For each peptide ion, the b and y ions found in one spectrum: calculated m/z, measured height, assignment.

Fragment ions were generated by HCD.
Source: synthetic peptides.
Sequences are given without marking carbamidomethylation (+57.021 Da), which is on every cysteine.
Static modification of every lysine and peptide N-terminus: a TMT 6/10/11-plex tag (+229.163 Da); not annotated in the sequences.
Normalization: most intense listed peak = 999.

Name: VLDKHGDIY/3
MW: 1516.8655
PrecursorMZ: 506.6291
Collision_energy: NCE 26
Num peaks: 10
182.0812 158 y1
295.1652 105 y2
457.8074 210 b4(2+)
481.2689 184 y6(2+)
526.3369 395 b5(2+)
554.8476 105 b6(2+)
557.3496 316 b3
604.2725 26 y5
612.3611 999 b7(2+)
668.9031 237 b8(2+)

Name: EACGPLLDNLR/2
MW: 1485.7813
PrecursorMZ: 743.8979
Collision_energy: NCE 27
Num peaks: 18
175.1190 260 y1
288.2030 50 y2
359.2128 360 b1
402.2459 999 y3
430.2499 220 b2
517.2729 70 y4
590.2806 180 b3
630.3569 40 y5
647.3020 200 b4
840.4938 80 y7
857.4388 190 b6
897.5153 120 y8
970.5229 90 b7
1057.5459 100 y9
1085.5498 470 b8
1128.5830 180 y10
1199.5928 60 b9
1312.6769 70 b10

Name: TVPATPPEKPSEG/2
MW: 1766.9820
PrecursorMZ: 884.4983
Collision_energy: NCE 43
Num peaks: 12
292.1139 10 y3
331.2179 999 b1
389.1667 40 y4
430.2863 450 b2
535.2900 30 y8(2+)
598.3762 100 b4
699.4238 60 b5
746.4246 80 y5
782.4610 10 b11(2+)
875.4672 20 y6
972.5200 70 y7
1069.5728 120 y8

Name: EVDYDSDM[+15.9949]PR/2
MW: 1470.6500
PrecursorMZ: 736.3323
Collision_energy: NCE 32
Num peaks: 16
175.1190 70 y1
272.1717 160 y2
359.2128 300 b1
419.2071 400 y3
458.2812 130 b2
534.2341 10 y4
573.3082 649 b3
621.2661 420 y5
851.3984 779 b5
899.3564 260 y7
938.4305 50 b6
1014.3833 60 y8
1053.4574 999 b7
1113.4517 100 y9
1200.4928 140 b8
1297.5455 30 b9

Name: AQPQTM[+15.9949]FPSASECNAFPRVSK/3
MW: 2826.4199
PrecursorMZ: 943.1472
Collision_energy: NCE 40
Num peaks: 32
301.2073 729 b1
376.2757 150 y1
408.2687 50 y5(2+)
429.2659 999 b2
463.3078 140 y2
481.8029 30 y6(2+)
517.3214 40 y7(2+)
526.3187 50 b3
562.3762 100 y3
574.3429 40 y8(2+)
654.3773 250 b4
718.8795 40 y10(2+)
755.4249 160 b5
762.3955 40 y11(2+)
797.9141 110 y12(2+)
815.5300 130 y5
841.4301 50 y13(2+)
889.9565 420 y14(2+)
902.4603 80 b6
962.5984 60 y6
963.4907 90 y15(2+)
1033.6356 50 y7
1049.5287 30 b7
1147.6785 30 y8
1151.5615 20 y18(2+)
1304.6506 40 b10
1307.7091 70 y9
1436.7517 30 y10
1523.7838 80 y11
1594.8209 20 y12
1681.8529 40 y13
1778.9056 110 y14

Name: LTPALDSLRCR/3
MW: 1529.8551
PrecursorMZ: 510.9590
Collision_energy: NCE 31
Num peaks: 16
175.1190 90 y1
302.6710 10 y4(2+)
335.1496 40 y2
343.2543 70 b1
346.1870 999 y5(2+)
403.7005 50 y6(2+)
444.3019 200 b2
460.2426 20 y7(2+)
544.2875 90 y9(2+)
594.8113 90 y10(2+)
598.8636 40 b9(2+)
612.3918 300 b4
678.8790 30 b10(2+)
691.3668 20 y5
725.4759 50 b5
840.5028 350 b6

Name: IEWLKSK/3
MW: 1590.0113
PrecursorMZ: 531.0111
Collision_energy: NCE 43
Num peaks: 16
343.2543 609 b1
376.2757 440 y1
410.7865 190 y3(2+)
463.3078 849 y2
467.3285 220 y4(2+)
472.2969 999 b2
560.3682 490 y5(2+)
564.8627 190 b5(2+)
608.3787 70 b6(2+)
624.8895 549 y6(2+)
658.3762 420 b3
771.4603 300 b4
820.5657 150 y3
933.6497 80 y4
1119.7290 30 y5
1248.7716 30 y6

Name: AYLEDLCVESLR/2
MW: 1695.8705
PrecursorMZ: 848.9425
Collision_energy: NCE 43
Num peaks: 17
175.1190 739 y1
288.2030 140 y2
301.2073 789 b1
375.2350 420 y3
464.2707 529 b2
504.2776 70 y4
577.3547 320 b3
603.3461 70 y5
706.3973 220 b4
763.3767 80 y6
821.4243 999 b5
876.4608 619 y7
934.5083 240 b6
991.4877 130 y8
1094.5389 160 b7
1233.6144 90 y10
1396.6777 70 y11